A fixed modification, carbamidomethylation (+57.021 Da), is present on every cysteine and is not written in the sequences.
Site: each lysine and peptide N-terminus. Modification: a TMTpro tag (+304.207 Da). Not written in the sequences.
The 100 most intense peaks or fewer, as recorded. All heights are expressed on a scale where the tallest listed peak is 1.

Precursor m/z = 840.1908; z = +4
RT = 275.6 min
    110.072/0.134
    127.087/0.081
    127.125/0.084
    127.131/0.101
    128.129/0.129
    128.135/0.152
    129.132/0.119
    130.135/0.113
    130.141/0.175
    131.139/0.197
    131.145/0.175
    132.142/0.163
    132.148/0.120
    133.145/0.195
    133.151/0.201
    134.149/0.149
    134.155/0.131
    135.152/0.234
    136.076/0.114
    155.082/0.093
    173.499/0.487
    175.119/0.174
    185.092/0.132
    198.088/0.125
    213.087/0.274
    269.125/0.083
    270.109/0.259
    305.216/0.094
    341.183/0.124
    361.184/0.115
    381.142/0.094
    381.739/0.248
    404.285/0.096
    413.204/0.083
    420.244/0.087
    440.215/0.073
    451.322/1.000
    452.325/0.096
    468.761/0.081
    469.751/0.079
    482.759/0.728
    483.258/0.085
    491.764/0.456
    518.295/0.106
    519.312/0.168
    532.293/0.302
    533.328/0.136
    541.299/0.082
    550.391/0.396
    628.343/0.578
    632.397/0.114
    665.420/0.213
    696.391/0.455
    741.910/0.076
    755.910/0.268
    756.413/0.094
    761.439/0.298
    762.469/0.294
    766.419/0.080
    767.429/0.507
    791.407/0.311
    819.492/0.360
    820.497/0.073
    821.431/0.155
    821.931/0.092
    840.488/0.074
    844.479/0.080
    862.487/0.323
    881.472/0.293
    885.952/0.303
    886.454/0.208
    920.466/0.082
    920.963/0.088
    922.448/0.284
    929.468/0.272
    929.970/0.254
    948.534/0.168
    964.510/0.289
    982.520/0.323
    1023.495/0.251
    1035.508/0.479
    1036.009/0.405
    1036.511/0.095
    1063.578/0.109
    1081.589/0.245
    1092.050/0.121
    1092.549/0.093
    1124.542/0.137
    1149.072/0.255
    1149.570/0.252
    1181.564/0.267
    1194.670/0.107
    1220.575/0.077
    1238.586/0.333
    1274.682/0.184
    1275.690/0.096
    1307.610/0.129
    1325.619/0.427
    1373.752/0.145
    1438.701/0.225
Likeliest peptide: VDLETPSLDVHMESPDINIEGPDVK
Match confidence: very strong, 99%
Other possibilities: none close
Precursor error: +1.0 ppm
Share of listed intensity explained: 54%
Bond coverage: 20 of 24
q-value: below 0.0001
Protein match: AHNAK nucleoprotein (Ahnak, E9Q616)
Protein positions: 4727-4751
Organism: Mus musculus
Annotation:
ion	m/z
y1	451.322
y2	550.391
y3	665.420
y4	762.469
y4^2	381.739
y5	819.492
y6	948.534
b1	404.285
b2	519.312
b3	632.397
b4	761.439
b5	862.487
b9	1274.682
b10	1373.752
b11^2	755.910
b12^2	821.431
b13^2	885.952
b14^2	929.468
b16^2	1035.508
b17^2	1092.050
b18^2	1149.072
y11-18^2	741.910
b5-18	844.479
b14-18^2	920.466
int(GPD)	270.109
int(PSLD)	413.204
int(PDIN)	440.215
imm(H)	110.072
intact tag	305.216
tag reporter	127.125
tag reporter	127.131
tag reporter	128.129
tag reporter	128.135
tag reporter	129.132
tag reporter	130.135
tag reporter	130.141
tag reporter	131.139
tag reporter	131.145
tag reporter	132.142
tag reporter	132.148
tag reporter	133.145
tag reporter	133.151
tag reporter	134.149
tag reporter	134.155
tag reporter	135.152
y1 13C	452.325
b11^2 13C	756.413
y5 13C	820.497
b12^2 13C	821.931
b13^2 13C	886.454
b14-18^2 13C	920.963
b14^2 13C	929.970
b16^2 13C	1036.009
b16^2 13C2	1036.511
b17^2 13C	1092.549
b18^2 13C	1149.570
b9 13C	1275.690
Likely co-fragmented peptide: DLYANTVLSGGTTMYPGIADR [z=3] - y1 175.119, y3 361.184, b2 533.328, y6 628.343, b3 696.391, b4 767.429, y7 791.407, b5 881.472, y8 922.448, b6 982.520, y9 1023.495, b7 1081.589, y10 1124.542, y11 1181.564, b8 1194.670, y12 1238.586, y13 1325.619, y14 1438.701

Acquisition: The sample was prepared from Mus musculus. Proteins were digested with trypsin. For these measurements the instrument was Orbitrap Fusion and fragmentation was done by HCD.